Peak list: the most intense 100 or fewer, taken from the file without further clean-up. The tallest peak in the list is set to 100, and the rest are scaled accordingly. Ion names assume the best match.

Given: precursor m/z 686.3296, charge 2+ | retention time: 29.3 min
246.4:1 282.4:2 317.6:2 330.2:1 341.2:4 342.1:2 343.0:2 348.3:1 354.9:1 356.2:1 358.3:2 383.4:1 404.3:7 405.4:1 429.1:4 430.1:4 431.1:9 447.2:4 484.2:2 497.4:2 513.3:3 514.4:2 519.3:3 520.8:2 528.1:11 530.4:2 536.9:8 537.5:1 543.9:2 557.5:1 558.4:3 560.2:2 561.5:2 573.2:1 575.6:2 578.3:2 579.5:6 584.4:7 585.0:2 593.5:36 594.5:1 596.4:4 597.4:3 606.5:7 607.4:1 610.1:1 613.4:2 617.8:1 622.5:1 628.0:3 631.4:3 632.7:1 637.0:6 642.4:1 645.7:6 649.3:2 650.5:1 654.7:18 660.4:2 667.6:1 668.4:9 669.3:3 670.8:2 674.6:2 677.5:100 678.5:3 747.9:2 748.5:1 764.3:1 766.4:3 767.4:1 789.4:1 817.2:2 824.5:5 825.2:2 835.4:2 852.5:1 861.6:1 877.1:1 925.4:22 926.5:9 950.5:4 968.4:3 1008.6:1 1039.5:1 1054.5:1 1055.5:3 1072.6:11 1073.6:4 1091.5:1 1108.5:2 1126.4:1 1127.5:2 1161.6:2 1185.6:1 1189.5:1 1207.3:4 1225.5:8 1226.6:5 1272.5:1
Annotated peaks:
404.3  y4
519.3  y5
606.5  y6
824.5  y8
925.4  y9
1072.6  y10
536.9  y10^2+
593.5  y11^2+
637.0  y12^2+
447.2  b4
766.4  b7
968.4  b9
1225.5  b12
660.4  y7-NH3
528.1  y10-H2O^2+
282.4  b3-H2O
429.1  b4-H2O
530.4  b5-H2O
835.4  b8-H2O
950.5  b9-H2O
1108.5  b11-H2O
405.4  y4 iso1
607.4  y6 iso1
767.4  b7 iso1
926.5  y9 iso1
1073.6  y10 iso1
1226.6  b12 iso1
Proposed peptide: VSIM[+15.9949]TM[+15.9949]ASDSAVK (confidence 99%)
Molecular formula: C55H98N14O22S2 | Monoisotopic mass: 1370.6422 Da | Precursor mass error: +1.8 ppm | Matched intensity: 39% | Protein match: Alanine--tRNA ligase (alaS, A0A1M5ZIY5)

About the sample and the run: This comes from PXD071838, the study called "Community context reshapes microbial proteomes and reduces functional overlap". Digested with trypsin. Fragmentation type: CID. The fragment scans are low resolution (about ±0.5 m/z).